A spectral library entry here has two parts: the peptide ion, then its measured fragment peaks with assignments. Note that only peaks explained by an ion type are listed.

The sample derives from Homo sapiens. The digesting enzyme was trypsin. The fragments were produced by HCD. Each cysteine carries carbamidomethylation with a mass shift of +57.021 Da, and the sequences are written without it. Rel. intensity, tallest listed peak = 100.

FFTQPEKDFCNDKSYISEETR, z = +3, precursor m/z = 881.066
(120.081 49) [immonium F]
(175.119 13) [y1]
(212.103 7) [internal TQ-H2O]
(226.118 6) [internal QP]
(227.103 14) [internal PE]
(230.113 27) [internal TQ]
(244.129 7) [internal KD]
(249.123 6) [internal FT]
(259.140 6) [y2-NH3]
(267.149 100) [a2]
(276.166 36) [y2]
(295.144 54) [b2]
(355.198 17) [internal PEK]
(359.171 6) [y6-NH3 2+]
(377.184 6) [internal FTQ]
(378.181 19) [b3-H2O]
(388.184 5) [y3-NH3]
(396.191 20) [b3]
(405.209 8) [y3]
(470.224 18) [internal PEKD]
(506.239 8) [b4-H2O]
(534.251 7) [y4]
(617.292 7) [internal PEKDF]
(621.284 53) [y5]
(734.366 34) [y6]
(751.339 6) [y12 2+]
(777.325 11) [internal PEKDFC]
(824.869 14) [y13 2+]
(897.431 40) [y7]
(946.430 19) [y15 2+]
(984.462 77) [y8]
(1010.948 5) [b16 2+]
(1050.472 8) [y17-H2O 2+]
(1050.971 17) [y17-NH3 2+]
(1059.474 70) [y17 2+]
(1112.561 23) [y9]
(1114.499 7) [y18-H2O 2+]
(1114.997 13) [y18-NH3 2+]
(1227.593 12) [y10]
(1341.627 15) [y11]
(1501.671 10) [y12]
(1648.736 11) [y13]
(1763.772 7) [y14]
(1764.767 8) [y14 M+1]
P(correct): 0.99